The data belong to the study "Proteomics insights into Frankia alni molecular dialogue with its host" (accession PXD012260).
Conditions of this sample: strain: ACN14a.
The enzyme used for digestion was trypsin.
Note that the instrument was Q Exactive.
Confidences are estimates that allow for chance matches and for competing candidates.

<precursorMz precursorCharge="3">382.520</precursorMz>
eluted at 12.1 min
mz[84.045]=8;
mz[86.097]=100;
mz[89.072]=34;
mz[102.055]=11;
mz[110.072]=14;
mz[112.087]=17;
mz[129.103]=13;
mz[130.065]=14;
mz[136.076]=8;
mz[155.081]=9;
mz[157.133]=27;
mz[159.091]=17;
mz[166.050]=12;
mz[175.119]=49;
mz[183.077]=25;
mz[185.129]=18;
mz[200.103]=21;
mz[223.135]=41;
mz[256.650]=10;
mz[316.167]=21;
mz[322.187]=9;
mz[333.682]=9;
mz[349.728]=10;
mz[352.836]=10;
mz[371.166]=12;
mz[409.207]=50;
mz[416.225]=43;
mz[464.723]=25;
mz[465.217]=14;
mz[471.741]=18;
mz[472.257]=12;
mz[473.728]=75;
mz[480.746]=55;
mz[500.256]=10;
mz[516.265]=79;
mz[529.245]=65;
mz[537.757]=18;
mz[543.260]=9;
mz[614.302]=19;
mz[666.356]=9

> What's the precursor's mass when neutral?
Evaluating 3 × (m/z − 1.00728) gives 1144.538 Da.

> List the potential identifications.
AQEWADRNR (0.99)

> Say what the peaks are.
m/z 84.05: immonium E-H2O
m/z 102.06: immonium E
m/z 112.09: immonium R-NH3
m/z 159.09: immonium W
m/z 175.12: y1
m/z 183.08: b2-NH3
m/z 200.10: b2
m/z 223.14: y3++
m/z 316.17: y5++
m/z 409.21: y6++
m/z 464.72: y7-H2O++
m/z 465.22: y7-NH3++
m/z 473.73: y7++
m/z 529.25: y8-NH3++
m/z 537.76: y8++
m/z 543.26: y4-NH3
m/z 614.30: y5-NH3

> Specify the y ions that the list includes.
y1, y3, y5, y6, y7 and y8.

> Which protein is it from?
Maltokinase (FRAAL5901, Q0RDE3), residues 385 to 393.